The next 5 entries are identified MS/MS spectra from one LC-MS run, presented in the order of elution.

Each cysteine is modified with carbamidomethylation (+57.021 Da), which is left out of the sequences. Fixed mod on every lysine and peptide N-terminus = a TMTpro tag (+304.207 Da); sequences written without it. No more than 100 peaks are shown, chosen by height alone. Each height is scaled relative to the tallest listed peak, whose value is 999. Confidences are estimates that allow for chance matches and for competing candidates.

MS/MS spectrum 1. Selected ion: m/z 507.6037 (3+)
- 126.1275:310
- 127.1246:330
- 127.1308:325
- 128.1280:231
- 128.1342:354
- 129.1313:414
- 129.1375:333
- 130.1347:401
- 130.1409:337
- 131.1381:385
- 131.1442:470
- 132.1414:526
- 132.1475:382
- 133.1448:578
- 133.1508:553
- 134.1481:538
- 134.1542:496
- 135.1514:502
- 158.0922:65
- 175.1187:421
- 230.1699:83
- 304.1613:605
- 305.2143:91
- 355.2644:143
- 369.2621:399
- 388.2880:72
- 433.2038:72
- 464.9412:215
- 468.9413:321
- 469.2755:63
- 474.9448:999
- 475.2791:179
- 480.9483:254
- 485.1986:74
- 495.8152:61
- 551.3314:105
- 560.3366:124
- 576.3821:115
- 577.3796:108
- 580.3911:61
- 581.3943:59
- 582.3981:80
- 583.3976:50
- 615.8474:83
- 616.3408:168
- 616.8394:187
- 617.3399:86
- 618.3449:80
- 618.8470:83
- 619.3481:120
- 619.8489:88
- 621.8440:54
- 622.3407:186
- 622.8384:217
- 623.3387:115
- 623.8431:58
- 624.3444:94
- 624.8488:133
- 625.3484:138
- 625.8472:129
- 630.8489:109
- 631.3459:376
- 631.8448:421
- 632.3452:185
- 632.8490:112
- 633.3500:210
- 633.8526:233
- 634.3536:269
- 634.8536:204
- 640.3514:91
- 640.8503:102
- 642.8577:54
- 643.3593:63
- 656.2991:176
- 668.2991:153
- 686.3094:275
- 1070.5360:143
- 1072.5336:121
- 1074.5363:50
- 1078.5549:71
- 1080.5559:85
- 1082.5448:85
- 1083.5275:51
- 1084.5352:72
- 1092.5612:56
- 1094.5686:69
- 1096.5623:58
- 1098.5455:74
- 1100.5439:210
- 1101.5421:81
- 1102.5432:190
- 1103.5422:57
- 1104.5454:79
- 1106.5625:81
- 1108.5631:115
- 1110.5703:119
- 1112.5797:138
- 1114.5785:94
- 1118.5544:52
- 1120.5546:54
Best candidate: KPSS[Phospho]EER (confidence 0.95)
Error: +0.0 ppm; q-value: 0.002; Measured neutral mass: 1519.789 Da
Fragment matches: 175.1187 = y1, 304.1613 = y2, 433.2038 = y3, 369.2621 = b1²⁺, 158.0922 = y1-NH3, 686.3094 = y6-H3PO4, 495.8152 = b4-H3PO4²⁺, 560.3366 = b5-H3PO4²⁺, 474.9448 = p-H3PO4³⁺, 305.2143 = cleaved tag, 126.1275 = tag reporter, 127.1246 = tag reporter, 127.1308 = tag reporter, 128.1280 = tag reporter, 128.1342 = tag reporter, 129.1313 = tag reporter, 129.1375 = tag reporter, 130.1347 = tag reporter, 130.1409 = tag reporter, 131.1381 = tag reporter, 131.1442 = tag reporter, 132.1414 = tag reporter, 132.1475 = tag reporter, 133.1448 = tag reporter, 133.1508 = tag reporter, 134.1481 = tag reporter, 134.1542 = tag reporter, 135.1514 = tag reporter, 475.2791 = p-H3PO4³⁺+i

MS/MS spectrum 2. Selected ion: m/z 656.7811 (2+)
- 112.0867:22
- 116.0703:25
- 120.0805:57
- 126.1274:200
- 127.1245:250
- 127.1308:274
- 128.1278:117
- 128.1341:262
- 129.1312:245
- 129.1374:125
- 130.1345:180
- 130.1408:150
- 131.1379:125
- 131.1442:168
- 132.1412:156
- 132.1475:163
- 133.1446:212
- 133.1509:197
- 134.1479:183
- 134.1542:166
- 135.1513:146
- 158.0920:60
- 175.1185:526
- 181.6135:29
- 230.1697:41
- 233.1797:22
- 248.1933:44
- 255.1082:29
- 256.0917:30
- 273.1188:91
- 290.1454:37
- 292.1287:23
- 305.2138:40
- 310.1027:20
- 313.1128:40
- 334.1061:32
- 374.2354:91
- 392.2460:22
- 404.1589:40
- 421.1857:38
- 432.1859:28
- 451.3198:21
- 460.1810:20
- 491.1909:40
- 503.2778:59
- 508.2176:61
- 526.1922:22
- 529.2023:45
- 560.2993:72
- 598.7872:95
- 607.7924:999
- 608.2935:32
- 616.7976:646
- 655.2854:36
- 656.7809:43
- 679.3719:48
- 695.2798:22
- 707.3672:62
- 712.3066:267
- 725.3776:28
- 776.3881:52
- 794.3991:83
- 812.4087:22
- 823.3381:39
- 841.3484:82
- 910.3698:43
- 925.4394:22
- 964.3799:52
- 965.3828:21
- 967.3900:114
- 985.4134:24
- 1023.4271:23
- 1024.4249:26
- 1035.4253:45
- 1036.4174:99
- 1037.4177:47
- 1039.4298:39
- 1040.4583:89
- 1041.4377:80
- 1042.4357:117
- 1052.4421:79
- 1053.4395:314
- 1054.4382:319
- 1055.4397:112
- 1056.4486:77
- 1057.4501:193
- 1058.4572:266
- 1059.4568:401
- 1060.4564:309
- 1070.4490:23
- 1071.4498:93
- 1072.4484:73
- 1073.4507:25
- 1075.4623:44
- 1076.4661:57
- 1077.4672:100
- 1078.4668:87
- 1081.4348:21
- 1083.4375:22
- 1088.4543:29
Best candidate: S[Phospho]EGFSMDR (confidence 0.99)
Error: -1.1 ppm; Measured neutral mass: 1311.548 Da
Fragment matches: 175.1185 = y1, 290.1454 = y2, 421.1857 = y3, 508.2176 = y4, 712.3066 = y6, 841.3484 = y7, 158.0920 = y1-NH3, 273.1188 = y2-NH3, 404.1589 = y3-NH3, 491.1909 = y4-NH3, 695.2798 = y6-NH3, 823.3381 = y7-H2O, 503.2778 = b2-H3PO4, 560.2993 = b3-H3PO4, 707.3672 = b4-H3PO4, 794.3991 = b5-H3PO4, 925.4394 = b6-H3PO4, 1040.4583 = b7-H3PO4, 607.7924 = p-H3PO4²⁺, 656.7809 = p²⁺, 292.1287 = internal-GFS, 334.1061 = internal-SMD, 112.0867 = immonium R-NH3, 120.0805 = immonium F, 305.2138 = cleaved tag, 126.1274 = tag reporter, 127.1245 = tag reporter, 127.1308 = tag reporter, 128.1278 = tag reporter, 128.1341 = tag reporter, 129.1312 = tag reporter, 129.1374 = tag reporter, 130.1345 = tag reporter, 130.1408 = tag reporter, 131.1379 = tag reporter, 131.1442 = tag reporter, 132.1412 = tag reporter, 132.1475 = tag reporter, 133.1446 = tag reporter, 133.1509 = tag reporter, 134.1479 = tag reporter, 134.1542 = tag reporter, 135.1513 = tag reporter, 608.2935 = p-H3PO4²⁺+i

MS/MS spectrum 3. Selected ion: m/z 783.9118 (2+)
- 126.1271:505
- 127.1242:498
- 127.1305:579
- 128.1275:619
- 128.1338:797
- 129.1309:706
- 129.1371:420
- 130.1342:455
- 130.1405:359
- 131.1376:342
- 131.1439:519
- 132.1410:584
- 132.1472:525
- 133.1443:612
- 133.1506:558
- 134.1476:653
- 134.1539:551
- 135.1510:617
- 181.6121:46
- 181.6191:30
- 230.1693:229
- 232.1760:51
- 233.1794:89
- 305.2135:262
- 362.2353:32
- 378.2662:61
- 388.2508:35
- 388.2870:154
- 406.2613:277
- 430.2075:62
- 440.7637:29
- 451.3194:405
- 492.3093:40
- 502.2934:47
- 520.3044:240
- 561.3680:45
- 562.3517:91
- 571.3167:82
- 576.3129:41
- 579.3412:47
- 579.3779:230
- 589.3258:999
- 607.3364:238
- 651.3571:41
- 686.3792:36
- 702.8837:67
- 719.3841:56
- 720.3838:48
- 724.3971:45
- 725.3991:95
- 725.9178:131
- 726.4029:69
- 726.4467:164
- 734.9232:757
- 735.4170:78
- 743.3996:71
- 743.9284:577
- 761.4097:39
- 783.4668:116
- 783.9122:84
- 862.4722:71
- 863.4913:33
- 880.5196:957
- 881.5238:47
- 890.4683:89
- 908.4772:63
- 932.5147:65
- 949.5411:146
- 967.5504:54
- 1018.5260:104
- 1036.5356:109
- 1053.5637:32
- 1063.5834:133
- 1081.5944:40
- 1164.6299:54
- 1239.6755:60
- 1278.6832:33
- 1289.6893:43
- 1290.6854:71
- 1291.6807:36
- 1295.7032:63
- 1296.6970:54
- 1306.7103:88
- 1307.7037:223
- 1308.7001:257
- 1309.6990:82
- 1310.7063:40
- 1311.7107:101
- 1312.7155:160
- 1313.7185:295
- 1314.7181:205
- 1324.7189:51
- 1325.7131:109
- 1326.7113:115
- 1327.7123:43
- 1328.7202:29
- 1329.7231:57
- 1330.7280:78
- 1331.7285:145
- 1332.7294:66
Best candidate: TNS[Phospho]PGFQK (confidence 0.99)
Error: -0.6 ppm; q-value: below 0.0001; Measured neutral mass: 1565.809 Da
Fragment matches: 451.3194 = y1, 579.3779 = y2, 726.4467 = y3, 880.5196 = y5, 440.7637 = y5²⁺, 406.2613 = b1, 520.3044 = b2, 561.3680 = y2-H2O, 562.3517 = y2-NH3, 863.4913 = y5-NH3, 949.5411 = y6-H3PO4, 1063.5834 = y7-H3PO4, 502.2934 = b2-H2O, 589.3258 = b3-H3PO4, 686.3792 = b4-H3PO4, 743.3996 = b5-H3PO4, 890.4683 = b6-H3PO4, 1018.5260 = b7-H3PO4, 378.2662 = a1, 492.3093 = a2, 734.9232 = p-H3PO4²⁺, 783.9122 = p²⁺, 430.2075 = internal-PGFQ, 305.2135 = cleaved tag, 126.1271 = tag reporter, 127.1242 = tag reporter, 127.1305 = tag reporter, 128.1275 = tag reporter, 128.1338 = tag reporter, 129.1309 = tag reporter, 129.1371 = tag reporter, 130.1342 = tag reporter, 130.1405 = tag reporter, 131.1376 = tag reporter, 131.1439 = tag reporter, 132.1410 = tag reporter, 132.1472 = tag reporter, 133.1443 = tag reporter, 133.1506 = tag reporter, 134.1476 = tag reporter, 134.1539 = tag reporter, 135.1510 = tag reporter, 881.5238 = y5+i

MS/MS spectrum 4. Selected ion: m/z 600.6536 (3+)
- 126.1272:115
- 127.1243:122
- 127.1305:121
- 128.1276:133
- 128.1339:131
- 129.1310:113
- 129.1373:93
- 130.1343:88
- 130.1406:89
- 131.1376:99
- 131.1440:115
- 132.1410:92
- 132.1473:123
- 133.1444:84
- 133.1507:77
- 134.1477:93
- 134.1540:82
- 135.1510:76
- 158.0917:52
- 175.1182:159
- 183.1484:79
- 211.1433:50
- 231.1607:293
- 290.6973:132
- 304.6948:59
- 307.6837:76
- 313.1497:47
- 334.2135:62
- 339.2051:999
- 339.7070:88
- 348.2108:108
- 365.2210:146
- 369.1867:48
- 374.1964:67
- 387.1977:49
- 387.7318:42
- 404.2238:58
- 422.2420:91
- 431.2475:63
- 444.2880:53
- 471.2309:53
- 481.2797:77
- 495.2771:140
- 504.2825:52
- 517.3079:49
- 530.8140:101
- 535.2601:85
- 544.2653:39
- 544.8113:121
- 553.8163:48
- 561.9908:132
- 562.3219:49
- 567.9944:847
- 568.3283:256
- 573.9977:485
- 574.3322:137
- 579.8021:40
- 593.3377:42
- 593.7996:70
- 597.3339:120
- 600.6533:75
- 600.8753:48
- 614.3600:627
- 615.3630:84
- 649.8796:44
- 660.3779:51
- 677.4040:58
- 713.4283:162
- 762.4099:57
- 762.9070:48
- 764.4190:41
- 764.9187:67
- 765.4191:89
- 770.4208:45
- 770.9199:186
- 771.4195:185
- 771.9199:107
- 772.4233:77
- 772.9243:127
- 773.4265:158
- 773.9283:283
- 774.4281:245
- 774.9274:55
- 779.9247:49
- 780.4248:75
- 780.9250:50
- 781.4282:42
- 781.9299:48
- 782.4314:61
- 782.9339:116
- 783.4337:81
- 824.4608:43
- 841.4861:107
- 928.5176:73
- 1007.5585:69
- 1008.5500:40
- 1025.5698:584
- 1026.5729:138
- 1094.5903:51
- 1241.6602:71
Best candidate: RFS[Phospho]PSQVPIQTR (confidence 0.99)
Error: -1.4 ppm; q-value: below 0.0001; Measured neutral mass: 1798.939 Da
Fragment matches: 175.1182 = y1, 404.2238 = y3, 517.3079 = y4, 614.3600 = y5, 307.6837 = y5²⁺, 713.4283 = y6, 841.4861 = y7, 928.5176 = y8, 1025.5698 = y9, 231.1607 = b1²⁺, 304.6948 = b2²⁺, 544.2653 = b6²⁺, 593.7996 = b7²⁺, 158.0917 = y1-NH3, 387.1977 = y3-NH3, 597.3339 = y5-NH3, 348.2108 = y6-H2O²⁺, 824.4608 = y7-NH3, 1007.5585 = y9-H2O, 504.2825 = y9-H2O²⁺, 1094.5903 = y10-H3PO4, 1241.6602 = y11-H3PO4, 677.4040 = b3-H3PO4, 339.2051 = b3-H3PO4²⁺, 387.7318 = b4-H3PO4²⁺, 431.2475 = b5-H3PO4²⁺, 471.2309 = b5-H2O²⁺, 495.2771 = b6-H3PO4²⁺, 535.2601 = b6-H2O²⁺, 544.8113 = b7-H3PO4²⁺, 593.3377 = b8-H3PO4²⁺, 649.8796 = b9-H3PO4²⁺, 567.9944 = p-H3PO4³⁺, 600.6533 = p³⁺, 183.1484 = internal-PI-CO, 211.1433 = internal-PI, 313.1497 = internal-PSQ, 126.1272 = tag reporter, 127.1243 = tag reporter, 127.1305 = tag reporter, 128.1276 = tag reporter, 128.1339 = tag reporter, 129.1310 = tag reporter, 129.1373 = tag reporter, 130.1343 = tag reporter, 130.1406 = tag reporter, 131.1376 = tag reporter, 131.1440 = tag reporter, 132.1410 = tag reporter, 132.1473 = tag reporter, 133.1444 = tag reporter, 133.1507 = tag reporter, 134.1477 = tag reporter, 134.1540 = tag reporter, 135.1510 = tag reporter, 339.7070 = b3-H3PO4²⁺+i, 568.3283 = p-H3PO4³⁺+i, 615.3630 = y5+i, 1026.5729 = y9+i

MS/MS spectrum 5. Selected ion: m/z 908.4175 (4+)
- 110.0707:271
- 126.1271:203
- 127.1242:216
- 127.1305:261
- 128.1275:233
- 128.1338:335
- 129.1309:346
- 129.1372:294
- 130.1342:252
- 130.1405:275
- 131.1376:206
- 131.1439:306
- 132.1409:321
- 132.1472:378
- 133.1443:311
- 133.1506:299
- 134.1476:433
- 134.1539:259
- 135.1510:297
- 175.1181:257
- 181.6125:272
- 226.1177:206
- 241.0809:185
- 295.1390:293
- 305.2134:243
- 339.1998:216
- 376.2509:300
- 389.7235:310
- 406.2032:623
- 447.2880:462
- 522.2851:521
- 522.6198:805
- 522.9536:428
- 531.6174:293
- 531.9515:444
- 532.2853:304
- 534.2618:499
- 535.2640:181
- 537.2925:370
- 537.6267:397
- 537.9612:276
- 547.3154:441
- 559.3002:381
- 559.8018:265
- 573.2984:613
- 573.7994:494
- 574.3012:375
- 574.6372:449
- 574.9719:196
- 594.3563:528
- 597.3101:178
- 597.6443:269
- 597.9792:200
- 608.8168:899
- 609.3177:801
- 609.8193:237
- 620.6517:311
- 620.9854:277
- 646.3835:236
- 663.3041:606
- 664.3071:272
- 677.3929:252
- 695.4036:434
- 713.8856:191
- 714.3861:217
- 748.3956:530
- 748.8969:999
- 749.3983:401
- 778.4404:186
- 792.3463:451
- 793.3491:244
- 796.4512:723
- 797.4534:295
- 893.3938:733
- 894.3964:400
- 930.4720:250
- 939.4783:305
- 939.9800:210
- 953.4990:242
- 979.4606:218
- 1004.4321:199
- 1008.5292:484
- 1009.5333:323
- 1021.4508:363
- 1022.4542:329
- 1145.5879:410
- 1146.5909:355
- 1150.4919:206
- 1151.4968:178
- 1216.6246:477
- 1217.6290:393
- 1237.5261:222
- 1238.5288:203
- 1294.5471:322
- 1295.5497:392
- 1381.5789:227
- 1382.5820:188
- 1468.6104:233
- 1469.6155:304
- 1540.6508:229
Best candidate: AAFTTPDHAPLS[Phospho]PQSSVASSGSEQTEEQGSSR (confidence 0.98)
Error: -1.0 ppm; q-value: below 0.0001; Measured neutral mass: 3629.641 Da
Fragment matches: 175.1181 = y1, 406.2032 = y4, 534.2618 = y5, 663.3041 = y6, 792.3463 = y7, 893.3938 = y8, 1021.4508 = y9, 1150.4919 = y10, 1237.5261 = y11, 1294.5471 = y12, 1381.5789 = y13, 1468.6104 = y14, 376.2509 = b1, 447.2880 = b2, 594.3563 = b3, 695.4036 = b4, 796.4512 = b5, 1008.5292 = b7, 1145.5879 = b8, 573.2984 = b8²⁺, 1216.6246 = b9, 608.8168 = b9²⁺, 713.8856 = b11²⁺, 1004.4321 = y9-NH3, 677.3929 = b4-H2O, 778.4404 = b5-H2O, 748.3956 = b12-H3PO4²⁺, 226.1177 = internal-PQ, 110.0707 = immonium H, 305.2134 = cleaved tag, 126.1271 = tag reporter, 127.1242 = tag reporter, 127.1305 = tag reporter, 128.1275 = tag reporter, 128.1338 = tag reporter, 129.1309 = tag reporter, 129.1372 = tag reporter, 130.1342 = tag reporter, 130.1405 = tag reporter, 131.1376 = tag reporter, 131.1439 = tag reporter, 132.1409 = tag reporter, 132.1472 = tag reporter, 133.1443 = tag reporter, 133.1506 = tag reporter, 134.1476 = tag reporter, 134.1539 = tag reporter, 135.1510 = tag reporter, 535.2640 = y5+i, 573.7994 = b8²⁺+i, 574.3012 = b8²⁺+2i, 609.3177 = b9²⁺+i, 609.8193 = b9²⁺+2i, 664.3071 = y6+i, 714.3861 = b11²⁺+i, 793.3491 = y7+i, 797.4534 = b5+i, 894.3964 = y8+i, 1009.5333 = b7+i, 1022.4542 = y9+i, 1146.5909 = b8+i, 1151.4968 = y10+i, 1217.6290 = b9+i, 1238.5288 = y11+i, 1295.5497 = y12+i, 1382.5820 = y13+i, 1469.6155 = y14+i

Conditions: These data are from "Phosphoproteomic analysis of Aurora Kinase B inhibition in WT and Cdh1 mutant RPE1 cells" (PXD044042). Species sampled: Homo sapiens. Sample details: strain: RPE1; material: cells; tmt mix: wild type and Cdh1 mutant, barasertib and untreated. The protein sample was treated with trypsin for digestion. The spectra come from Orbitrap Eclipse, and fragmentation was by HCD.